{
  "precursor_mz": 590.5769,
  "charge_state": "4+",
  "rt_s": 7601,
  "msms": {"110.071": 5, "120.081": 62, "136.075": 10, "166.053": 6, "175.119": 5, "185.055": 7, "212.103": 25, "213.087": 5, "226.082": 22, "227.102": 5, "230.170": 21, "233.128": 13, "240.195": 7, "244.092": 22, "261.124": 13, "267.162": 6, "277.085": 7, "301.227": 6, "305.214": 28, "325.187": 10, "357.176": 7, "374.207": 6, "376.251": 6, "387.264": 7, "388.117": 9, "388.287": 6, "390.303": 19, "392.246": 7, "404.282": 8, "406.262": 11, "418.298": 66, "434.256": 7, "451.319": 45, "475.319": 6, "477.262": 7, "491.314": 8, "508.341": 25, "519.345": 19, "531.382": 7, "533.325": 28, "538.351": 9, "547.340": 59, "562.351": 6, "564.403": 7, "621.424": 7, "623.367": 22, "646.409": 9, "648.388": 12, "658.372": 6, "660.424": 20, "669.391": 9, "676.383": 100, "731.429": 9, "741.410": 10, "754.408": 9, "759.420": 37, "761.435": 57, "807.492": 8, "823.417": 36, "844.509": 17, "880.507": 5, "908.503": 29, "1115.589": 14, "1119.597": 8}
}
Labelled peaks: 451.319 -> y1, 508.341 -> y2, 623.367 -> y3, 754.408 -> y4, 418.298 -> b1, 533.325 -> b2, 646.409 -> b3, 761.435 -> b4, 908.503 -> b5, 1119.597 -> b7, 491.314 -> y2-NH3, 390.303 -> a1, 880.507 -> a5, 325.187 -> PNL internal, 374.207 -> LPY internal, 120.081 -> imm. F, 136.075 -> imm. Y, 305.214 -> cleaved tag
Rank 1: [+304.2071]-LDLDFPNLPYLMDGK[+304.2071] - secure
Modified residues: a TMTpro tag on the N-terminus and a TMTpro tag on K15
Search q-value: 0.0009
Protein's organism: Mus musculus
Observed mass: 2358.278 Da

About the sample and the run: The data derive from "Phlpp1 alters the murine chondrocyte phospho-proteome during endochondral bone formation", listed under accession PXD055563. The specimen is from Mus musculus. The peptides come from proteins digested with trypsin. The spectra were recorded on Orbitrap Fusion Lumos.